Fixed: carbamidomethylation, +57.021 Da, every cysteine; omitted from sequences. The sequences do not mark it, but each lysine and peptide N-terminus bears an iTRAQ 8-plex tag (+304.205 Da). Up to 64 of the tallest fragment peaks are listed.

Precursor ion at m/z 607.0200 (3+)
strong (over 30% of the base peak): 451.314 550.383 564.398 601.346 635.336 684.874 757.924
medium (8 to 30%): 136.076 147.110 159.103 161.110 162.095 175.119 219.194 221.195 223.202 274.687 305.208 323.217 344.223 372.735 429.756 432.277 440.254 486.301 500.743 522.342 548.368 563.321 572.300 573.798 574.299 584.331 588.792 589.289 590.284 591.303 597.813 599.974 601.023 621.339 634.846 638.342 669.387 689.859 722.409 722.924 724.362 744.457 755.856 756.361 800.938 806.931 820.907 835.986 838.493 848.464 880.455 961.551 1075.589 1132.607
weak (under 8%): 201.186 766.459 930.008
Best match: ALETELNGHVK
Match confidence: high, 99%
Also possible: none
Elemental formula: C66[13C]14H135N21[15N]2O24 | Calculated mass: 1818.0461 Da | Cleavages seen: 8 of 10 | Source protein: Annexin (PHATR_44109, B5Y5D4) | Location: 235-245 | Order not fixed by the main ion series: L2-E3, T4-E5
Fragment assignments:
m/z 344.223: y3^2
m/z 372.735: y4^2
m/z 429.756: y5^2
m/z 451.314: y1
m/z 486.301: y6^2
m/z 550.383: y2
m/z 601.023: precursor-H2O^3
m/z 601.346: y8^2
m/z 635.336: b9^2
m/z 684.874: b10^2
m/z 722.409: y10^2
m/z 744.457: y4
m/z 848.464: b5
m/z 961.551: b6
m/z 1075.589: b7
m/z 1132.607: b8

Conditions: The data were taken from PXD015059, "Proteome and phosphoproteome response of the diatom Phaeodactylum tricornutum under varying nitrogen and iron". Sample organism: Phaeodactylum tricornutum. Sample details: material: cells. The protease here was trypsin. The measurements were made on LTQ Orbitrap Velos.